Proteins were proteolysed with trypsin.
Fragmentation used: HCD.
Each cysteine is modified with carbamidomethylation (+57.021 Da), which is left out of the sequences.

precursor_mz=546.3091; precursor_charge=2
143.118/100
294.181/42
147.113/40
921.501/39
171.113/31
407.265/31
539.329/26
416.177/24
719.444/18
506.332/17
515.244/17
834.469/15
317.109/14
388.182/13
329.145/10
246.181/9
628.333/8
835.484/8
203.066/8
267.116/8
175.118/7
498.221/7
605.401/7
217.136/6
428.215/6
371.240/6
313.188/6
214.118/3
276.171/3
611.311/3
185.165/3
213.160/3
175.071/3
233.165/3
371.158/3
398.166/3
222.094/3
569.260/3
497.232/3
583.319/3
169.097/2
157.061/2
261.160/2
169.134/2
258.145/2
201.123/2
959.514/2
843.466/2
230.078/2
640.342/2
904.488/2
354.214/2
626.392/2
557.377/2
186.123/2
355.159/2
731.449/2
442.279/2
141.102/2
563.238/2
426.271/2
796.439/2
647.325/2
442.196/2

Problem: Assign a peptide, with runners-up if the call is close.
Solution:
1) GLSDNVVIFK - confident, 99%

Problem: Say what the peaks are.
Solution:
a2	143.12
y1	147.11
b2	171.11
SD-28 internal	175.07
VI-28 internal	185.17
NV-28 internal	186.12
LS internal	201.12
SD internal	203.07
VI internal	213.16
NV internal	214.12
DN internal	230.08
IF-28 internal	233.17
b3	258.15
IF internal	261.16
y2-18	276.17
y2	294.18
NVV internal	313.19
SDN internal	317.11
DNV internal	329.15
b4-18	355.16
y3	407.27
SDNV internal	416.18
NVVI internal	426.27
DNVV internal	428.22
y4	506.33
b6-17	569.26
y5	605.40
y6	719.44
y7	834.47
y8	921.50

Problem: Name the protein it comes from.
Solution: Peptide ABC transporter permease (B9G79_16560, A0A1Z3NCB0, Bdellovibrio bacteriovorus), residues 238 to 247.

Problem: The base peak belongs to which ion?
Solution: m/z 143.118: a2, the first 2 residues (GL), charge 1+, minus CO.

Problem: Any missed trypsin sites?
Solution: It has none.